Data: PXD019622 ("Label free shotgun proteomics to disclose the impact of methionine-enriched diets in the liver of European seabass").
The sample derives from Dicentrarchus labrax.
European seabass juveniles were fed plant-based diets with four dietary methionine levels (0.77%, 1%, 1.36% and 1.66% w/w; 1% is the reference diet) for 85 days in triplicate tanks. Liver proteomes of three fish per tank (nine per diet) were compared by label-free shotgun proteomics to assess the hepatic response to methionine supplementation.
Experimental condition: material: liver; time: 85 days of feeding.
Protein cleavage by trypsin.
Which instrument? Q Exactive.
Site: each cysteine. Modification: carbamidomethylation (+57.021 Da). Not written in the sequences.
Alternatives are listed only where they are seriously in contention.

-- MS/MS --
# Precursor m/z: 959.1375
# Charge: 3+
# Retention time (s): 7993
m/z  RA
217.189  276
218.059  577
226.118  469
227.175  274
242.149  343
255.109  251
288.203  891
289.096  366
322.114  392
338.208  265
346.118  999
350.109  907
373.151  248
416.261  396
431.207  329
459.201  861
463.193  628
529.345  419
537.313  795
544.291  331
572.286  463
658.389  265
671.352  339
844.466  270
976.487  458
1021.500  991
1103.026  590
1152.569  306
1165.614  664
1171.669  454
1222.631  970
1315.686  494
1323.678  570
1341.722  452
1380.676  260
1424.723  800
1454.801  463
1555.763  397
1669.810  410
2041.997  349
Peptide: GCQLLVYPGAFNMTTGPAH[+15.9949]WELLQR
P(correct): 0.65
Competing matches: GCQLLVYPGAFNMTTGP[+15.9949]AHWELLQR - 0.30
The fragments leave the site open.
Matched peaks (top candidate):
| m/z | ion |
|---|---|
| 416.261 | y3 |
| 529.345 | y4 |
| 658.389 | y5 |
| 844.466 | y6 |
| 1165.614 | y9 |
| 1222.631 | y10 |
| 1323.678 | y11 |
| 1424.723 | y12 |
| 1555.763 | y13 |
| 1669.810 | y14 |
| 2041.997 | y18 |
| 1021.500 | y18 2+ |
| 1103.026 | y19 2+ |
| 1152.569 | y20 2+ |
| 218.059 | b2 |
| 346.118 | b3 |
| 459.201 | b4 |
| 572.286 | b5 |
| 671.352 | b6 |
| 431.207 | a4 |
| 544.291 | a5 |
| 226.118 | internal PGA |
| 227.175 | internal LL |
| 242.149 | internal QL |
| 289.096 | internal CQ |